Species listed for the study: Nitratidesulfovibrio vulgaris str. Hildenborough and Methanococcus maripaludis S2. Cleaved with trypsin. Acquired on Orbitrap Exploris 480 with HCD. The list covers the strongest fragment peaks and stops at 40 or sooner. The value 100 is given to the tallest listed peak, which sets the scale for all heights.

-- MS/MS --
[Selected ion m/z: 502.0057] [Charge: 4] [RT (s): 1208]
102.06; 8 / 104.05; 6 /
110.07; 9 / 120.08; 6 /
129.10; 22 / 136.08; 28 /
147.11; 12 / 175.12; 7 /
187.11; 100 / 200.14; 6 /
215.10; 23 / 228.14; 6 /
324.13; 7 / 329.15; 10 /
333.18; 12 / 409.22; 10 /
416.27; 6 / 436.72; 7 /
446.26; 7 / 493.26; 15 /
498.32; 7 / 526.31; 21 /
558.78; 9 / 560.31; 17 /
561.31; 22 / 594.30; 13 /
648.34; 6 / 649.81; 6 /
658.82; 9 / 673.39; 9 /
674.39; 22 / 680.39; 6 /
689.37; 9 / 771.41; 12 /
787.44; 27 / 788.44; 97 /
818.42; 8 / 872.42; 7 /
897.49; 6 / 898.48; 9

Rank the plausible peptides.
ARINAYEAMLSHESEKR
How sure: 99%

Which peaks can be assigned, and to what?
175.12: y1+, 648.34: y5+, 872.42: y7+, 436.72: y7++, 493.26: y8++, 558.78: y9++, 594.30: y10++, 658.82: y11++, 228.14: b4++, 526.31: b5+, 689.37: b6+, 818.42: b7+, 649.81: y11-H2O++, 498.32: a5+, 102.06: Imm-E, 104.05: Imm-M, 110.07: Imm-H, 136.08: Imm-Y

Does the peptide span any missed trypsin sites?
The number of missed sites is 2: after R2 and K16.

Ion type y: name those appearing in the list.
y1, y5, y7, y8, y9, y10 and y11.

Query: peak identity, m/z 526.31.
Peak at m/z 526.31, assigned b5+: the first 5 residues (ARINA), charge 1+.